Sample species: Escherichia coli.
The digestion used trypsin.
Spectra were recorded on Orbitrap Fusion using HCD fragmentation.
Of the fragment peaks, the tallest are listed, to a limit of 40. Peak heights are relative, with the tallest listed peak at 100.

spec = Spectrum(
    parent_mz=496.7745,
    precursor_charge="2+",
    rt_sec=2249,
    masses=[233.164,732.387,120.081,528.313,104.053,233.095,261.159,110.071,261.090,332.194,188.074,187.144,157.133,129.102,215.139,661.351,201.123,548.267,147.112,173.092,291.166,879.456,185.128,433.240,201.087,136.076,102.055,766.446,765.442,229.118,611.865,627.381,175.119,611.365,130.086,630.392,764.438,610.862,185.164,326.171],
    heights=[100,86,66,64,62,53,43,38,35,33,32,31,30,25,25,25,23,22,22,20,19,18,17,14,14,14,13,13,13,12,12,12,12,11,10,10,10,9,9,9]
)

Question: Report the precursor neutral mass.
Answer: 991.534 Da = 2 × (m/z − 1.00728).

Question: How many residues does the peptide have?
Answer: 10 residues.

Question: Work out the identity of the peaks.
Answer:
147.11  y1 +K
291.17  y3 +SG
433.24  y5 +AA
548.27  y6 +D
661.35  y7 +L
732.39  y8 +A
879.46  y9 +F
261.16  b2 +LF
332.19  b3 +A
129.10  y1-H2O
130.09  y1-NH3
233.16  a2
157.13  internal AL-CO
185.13  internal AL
201.12  internal LD-CO
229.12  internal LD
120.08  immonium F

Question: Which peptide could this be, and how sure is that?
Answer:
1. LFALDAASGK (0.99)